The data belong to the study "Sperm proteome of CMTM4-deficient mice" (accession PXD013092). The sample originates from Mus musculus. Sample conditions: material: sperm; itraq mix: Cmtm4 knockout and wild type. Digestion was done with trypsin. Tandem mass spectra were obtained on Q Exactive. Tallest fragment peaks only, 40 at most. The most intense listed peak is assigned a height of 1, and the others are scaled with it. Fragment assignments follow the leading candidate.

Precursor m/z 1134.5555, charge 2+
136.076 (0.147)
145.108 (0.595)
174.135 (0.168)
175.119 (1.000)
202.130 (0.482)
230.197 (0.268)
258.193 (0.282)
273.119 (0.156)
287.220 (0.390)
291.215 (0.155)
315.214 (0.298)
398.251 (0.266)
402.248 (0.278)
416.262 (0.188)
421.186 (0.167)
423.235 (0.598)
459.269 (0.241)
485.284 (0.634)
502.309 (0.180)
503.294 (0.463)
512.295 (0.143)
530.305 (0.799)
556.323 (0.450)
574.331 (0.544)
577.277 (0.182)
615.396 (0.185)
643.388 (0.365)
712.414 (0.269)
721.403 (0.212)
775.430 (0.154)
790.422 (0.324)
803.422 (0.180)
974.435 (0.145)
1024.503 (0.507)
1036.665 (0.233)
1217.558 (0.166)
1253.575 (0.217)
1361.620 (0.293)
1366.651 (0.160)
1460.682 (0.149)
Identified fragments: 136.076 (Y immonium), 145.108 (whole tag), 175.119 (y1), 230.197 (a1), 258.193 (b1), 273.119 (y2-NH3), 402.248 (b3), 421.186 (y3), 485.284 (b4-H2O), 503.294 (b4), 556.323 (b5-H2O), 574.331 (b5), 577.277 (y5), 721.403 (b6), 790.422 (b7-H2O), 974.435 (y8), 1217.558 (y11), 1361.620 (y13), 1460.682 (y14)
Top candidate: (itraq4)-ISGTAFSVGSGSVYAYGVMDR
Match confidence: confident
Modifications: an iTRAQ 4-plex tag on the N-terminus
Molecular formula: C97[13C]3H154N25[15N]O32S
Explained intensity: 51%
Backbone bonds with an ion: 12 of 20
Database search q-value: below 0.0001
Precursor neutral mass: 2267.096 Da